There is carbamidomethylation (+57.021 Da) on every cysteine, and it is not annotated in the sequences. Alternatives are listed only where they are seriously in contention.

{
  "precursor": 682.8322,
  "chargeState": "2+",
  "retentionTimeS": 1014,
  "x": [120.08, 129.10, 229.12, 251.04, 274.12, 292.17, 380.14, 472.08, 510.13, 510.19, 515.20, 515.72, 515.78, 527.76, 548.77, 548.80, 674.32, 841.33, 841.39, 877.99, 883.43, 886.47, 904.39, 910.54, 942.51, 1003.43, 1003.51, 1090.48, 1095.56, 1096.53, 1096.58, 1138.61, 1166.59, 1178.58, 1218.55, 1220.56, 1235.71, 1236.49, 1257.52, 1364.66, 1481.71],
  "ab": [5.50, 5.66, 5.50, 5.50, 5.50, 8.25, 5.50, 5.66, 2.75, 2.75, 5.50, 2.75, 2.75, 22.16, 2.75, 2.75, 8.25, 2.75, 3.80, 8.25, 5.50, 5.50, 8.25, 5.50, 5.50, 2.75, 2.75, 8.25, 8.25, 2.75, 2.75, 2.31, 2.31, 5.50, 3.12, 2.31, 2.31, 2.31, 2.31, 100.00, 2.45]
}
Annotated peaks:
y10: 1178.58
b2 +WS: 274.12
b7: 904.39
b9 +VS: 1090.48
b10 +Q: 1218.55
y1-H2O: 129.10
prec-NH3 2+: 674.32
Putative peptide: WSFPRDDVSQK
Reliability: 0.90
Could also be: none found
Modifications: none
Chemical formula: C61H89N17O19
Precursor error: -1.6 ppm
Intensity explained: 15%
Backbone bonds with an ion: 5 of 10
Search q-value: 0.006
Measured neutral mass: 1363.650 Da

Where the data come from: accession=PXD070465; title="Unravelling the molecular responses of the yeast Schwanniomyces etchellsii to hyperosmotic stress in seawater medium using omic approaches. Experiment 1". The sample: organism: Schwanniomyces etchellsii; strain: CECT 11406; material: yeast cells. Protease: trypsin. Instrument = TripleTOF 6600+.